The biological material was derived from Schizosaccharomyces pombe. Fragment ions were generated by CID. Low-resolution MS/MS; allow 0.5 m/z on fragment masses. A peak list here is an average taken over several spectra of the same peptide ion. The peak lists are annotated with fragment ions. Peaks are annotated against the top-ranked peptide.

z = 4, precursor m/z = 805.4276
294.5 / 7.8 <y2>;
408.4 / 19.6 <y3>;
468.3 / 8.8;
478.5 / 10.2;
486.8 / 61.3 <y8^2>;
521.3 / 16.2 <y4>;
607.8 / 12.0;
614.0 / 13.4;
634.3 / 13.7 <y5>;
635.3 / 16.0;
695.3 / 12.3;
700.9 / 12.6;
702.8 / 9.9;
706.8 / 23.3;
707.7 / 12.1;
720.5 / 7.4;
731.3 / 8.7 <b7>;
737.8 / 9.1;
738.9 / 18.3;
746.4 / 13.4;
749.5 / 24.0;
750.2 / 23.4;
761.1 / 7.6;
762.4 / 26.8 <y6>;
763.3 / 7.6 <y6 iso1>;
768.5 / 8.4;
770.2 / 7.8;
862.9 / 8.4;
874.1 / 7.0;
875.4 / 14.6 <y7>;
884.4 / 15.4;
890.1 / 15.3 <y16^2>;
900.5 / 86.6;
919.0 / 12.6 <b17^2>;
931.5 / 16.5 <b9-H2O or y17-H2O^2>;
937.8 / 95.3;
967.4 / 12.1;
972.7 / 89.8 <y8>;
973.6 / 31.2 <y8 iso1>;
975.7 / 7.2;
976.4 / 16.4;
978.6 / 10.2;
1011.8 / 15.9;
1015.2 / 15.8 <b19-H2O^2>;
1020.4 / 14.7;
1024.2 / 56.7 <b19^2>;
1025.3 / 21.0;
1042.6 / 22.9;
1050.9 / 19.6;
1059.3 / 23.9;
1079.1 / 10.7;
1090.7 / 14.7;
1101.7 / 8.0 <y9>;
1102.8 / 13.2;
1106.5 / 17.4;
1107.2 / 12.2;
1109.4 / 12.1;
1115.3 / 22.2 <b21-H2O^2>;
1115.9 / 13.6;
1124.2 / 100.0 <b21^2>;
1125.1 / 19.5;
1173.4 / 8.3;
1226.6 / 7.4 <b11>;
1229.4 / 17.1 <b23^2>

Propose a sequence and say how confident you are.
TSNPFLAFANYLTSTHAPLAEPLQLLNFK
Conf.: high, 99%

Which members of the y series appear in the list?
y2, y3, y4, y5, y6, y7, y8, y9 and y16.